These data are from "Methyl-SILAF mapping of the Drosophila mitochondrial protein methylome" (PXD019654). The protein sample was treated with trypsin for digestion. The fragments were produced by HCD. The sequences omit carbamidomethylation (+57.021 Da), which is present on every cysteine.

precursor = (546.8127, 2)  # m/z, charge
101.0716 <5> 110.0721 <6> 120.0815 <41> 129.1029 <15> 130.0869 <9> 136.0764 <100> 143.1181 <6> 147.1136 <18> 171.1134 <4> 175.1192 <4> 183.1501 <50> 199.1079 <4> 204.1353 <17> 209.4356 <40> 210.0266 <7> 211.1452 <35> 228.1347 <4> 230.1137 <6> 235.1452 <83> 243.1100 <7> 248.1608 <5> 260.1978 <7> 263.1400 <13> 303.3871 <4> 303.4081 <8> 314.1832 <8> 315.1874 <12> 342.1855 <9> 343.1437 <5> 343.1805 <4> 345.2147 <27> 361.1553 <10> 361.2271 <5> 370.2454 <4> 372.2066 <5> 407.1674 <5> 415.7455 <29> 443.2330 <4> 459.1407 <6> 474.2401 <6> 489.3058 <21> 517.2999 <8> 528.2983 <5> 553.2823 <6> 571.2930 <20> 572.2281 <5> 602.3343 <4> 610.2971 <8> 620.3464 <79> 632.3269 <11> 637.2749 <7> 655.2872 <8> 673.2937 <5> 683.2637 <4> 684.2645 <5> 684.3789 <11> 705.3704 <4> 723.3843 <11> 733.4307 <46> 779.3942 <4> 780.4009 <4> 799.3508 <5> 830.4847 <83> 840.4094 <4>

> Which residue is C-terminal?
Lysine, symbol K.

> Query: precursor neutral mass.
Take the m/z, subtract 1.00728, multiply what remains by 2, and you get 1091.611 Da.

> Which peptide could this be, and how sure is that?
- VYPLMTQIK 0.99

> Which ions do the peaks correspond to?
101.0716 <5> [Q immonium] 110.0721 <6> [n/a] 120.0815 <41> [n/a] 129.1029 <15> [y1-H2O] 130.0869 <9> [y1-NH3] 136.0764 <100> [Y immonium] 143.1181 <6> [n/a] 147.1136 <18> [y1] 171.1134 <4> [n/a] 175.1192 <4> [n/a] 183.1501 <50> [PL-CO internal] 199.1079 <4> [n/a] 204.1353 <17> [n/a] 209.4356 <40> [n/a] 210.0266 <7> [n/a] 211.1452 <35> [PL internal] 228.1347 <4> [n/a] 230.1137 <6> [TQ internal] 235.1452 <83> [a2] 243.1100 <7> [n/a] 248.1608 <5> [n/a] 260.1978 <7> [y2] 263.1400 <13> [b2] 303.3871 <4> [n/a] 303.4081 <8> [n/a] 314.1832 <8> [n/a] 315.1874 <12> [n/a] 342.1855 <9> [b3-H2O] 343.1437 <5> [MTQ-H2O internal] 343.1805 <4> [n/a] 345.2147 <27> [n/a] 361.1553 <10> [MTQ internal] 361.2271 <5> [n/a] 370.2454 <4> [y3-H2O] 372.2066 <5> [n/a] 407.1674 <5> [n/a] 415.7455 <29> [y7++] 443.2330 <4> [PLMT internal] 459.1407 <6> [n/a] 474.2401 <6> [LMTQ internal] 489.3058 <21> [y4] 517.2999 <8> [n/a] 528.2983 <5> [n/a] 553.2823 <6> [n/a] 571.2930 <20> [PLMTQ internal] 572.2281 <5> [n/a] 602.3343 <4> [y5-H2O] 610.2971 <8> [n/a] 620.3464 <79> [y5] 632.3269 <11> [n/a] 637.2749 <7> [n/a] 655.2872 <8> [n/a] 673.2937 <5> [n/a] 683.2637 <4> [n/a] 684.2645 <5> [n/a] 684.3789 <11> [PLMTQI internal] 705.3704 <4> [b6] 723.3843 <11> [n/a] 733.4307 <46> [y6] 779.3942 <4> [n/a] 780.4009 <4> [n/a] 799.3508 <5> [n/a] 830.4847 <83> [y7] 840.4094 <4> [n/a]

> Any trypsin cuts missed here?
Missed cleavages: none.

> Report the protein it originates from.
FI02892p (Marc, A1Z803), residues 107 to 115.

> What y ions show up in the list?
y1, y2, y4, y5, y6 and y7.